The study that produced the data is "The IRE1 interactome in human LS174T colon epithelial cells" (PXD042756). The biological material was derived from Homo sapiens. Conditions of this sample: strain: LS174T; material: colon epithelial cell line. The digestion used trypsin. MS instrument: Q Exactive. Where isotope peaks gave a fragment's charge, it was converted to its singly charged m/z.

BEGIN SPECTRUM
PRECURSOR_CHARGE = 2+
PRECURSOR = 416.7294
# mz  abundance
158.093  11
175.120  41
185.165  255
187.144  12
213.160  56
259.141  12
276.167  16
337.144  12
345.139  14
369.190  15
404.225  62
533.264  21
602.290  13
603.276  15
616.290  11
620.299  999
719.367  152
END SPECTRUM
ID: LVSEQTR (confidence 99%)
PTMs: none | Molecular formula: C34H61N11O13 | Calculated monoisotopic mass: 831.4450 Da | Explained intensity: 97% | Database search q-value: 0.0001 | From protein: Large ribosomal subunit protein uL15 (RPL27A, P46776) | Species: Homo sapiens | Measured neutral mass: 831.444 Da | Termini: one end was not made by the enzyme | Stretches of unproven order: none
Fragment annotation:
- y1-NH3, 158.09
- y1, 175.12
- a2, 185.17
- b2, 213.16
- y2-NH3, 259.14
- y2, 276.17
- int(SEQ), 345.14
- y3, 404.23
- y4, 533.26
- y5-H2O, 602.29
- y5-NH3, 603.28
- y5, 620.30
- y6, 719.37